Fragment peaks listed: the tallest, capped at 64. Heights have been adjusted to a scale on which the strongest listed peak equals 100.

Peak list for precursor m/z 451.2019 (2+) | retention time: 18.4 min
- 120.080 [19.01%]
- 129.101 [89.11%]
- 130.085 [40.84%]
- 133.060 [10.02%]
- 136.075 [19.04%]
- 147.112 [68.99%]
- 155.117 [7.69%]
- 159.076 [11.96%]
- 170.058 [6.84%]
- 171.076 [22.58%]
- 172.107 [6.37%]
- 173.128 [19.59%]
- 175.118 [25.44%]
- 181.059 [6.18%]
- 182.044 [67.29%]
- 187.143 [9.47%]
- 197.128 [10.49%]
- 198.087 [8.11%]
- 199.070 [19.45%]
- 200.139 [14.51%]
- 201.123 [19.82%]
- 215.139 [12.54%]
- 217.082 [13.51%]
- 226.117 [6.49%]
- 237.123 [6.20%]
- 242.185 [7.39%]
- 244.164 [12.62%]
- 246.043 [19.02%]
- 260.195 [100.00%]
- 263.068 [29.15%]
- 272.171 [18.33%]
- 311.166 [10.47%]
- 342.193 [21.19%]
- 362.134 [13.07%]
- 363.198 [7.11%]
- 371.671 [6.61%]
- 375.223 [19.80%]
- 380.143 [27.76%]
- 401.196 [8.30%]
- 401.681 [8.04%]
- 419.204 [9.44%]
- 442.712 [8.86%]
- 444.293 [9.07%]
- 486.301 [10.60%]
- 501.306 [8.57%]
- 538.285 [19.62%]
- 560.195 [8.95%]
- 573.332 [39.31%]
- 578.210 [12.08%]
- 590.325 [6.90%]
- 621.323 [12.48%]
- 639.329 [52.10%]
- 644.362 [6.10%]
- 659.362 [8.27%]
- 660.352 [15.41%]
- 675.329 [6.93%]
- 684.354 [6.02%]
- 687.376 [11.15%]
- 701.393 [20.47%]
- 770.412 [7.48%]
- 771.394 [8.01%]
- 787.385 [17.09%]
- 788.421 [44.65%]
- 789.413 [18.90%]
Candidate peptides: {"DM[Oxidation]TYDIK": "near certain, 99%"}
Chemical formula: C38H60N8O15S; Error: -0.7 ppm; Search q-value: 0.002; Organism: Caenorhabditis elegans; Stretches of unproven order: D1-M2
Ion assignments:
mz,ion
260.20,y2
129.10,y1-H2O
147.11,y1
639.33,y5
130.09,y1-NH3
263.07,b2
380.14,internal TYD
375.22,y3
538.29,y4
199.07,b2-CH4SO
136.08,immonium Y
362.13,internal TYD-H2O
621.32,y5-H2O
578.21,b5-CH4SO
311.17,y5-H2O++
419.20,parent-CH4SO++
242.19,y2-H2O

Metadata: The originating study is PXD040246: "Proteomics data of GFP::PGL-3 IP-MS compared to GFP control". The sample derives from Caenorhabditis elegans. Enzymatic digestion was performed using trypsin. The instrument was Orbitrap Exploris 480, and the fragmentation method was HCD.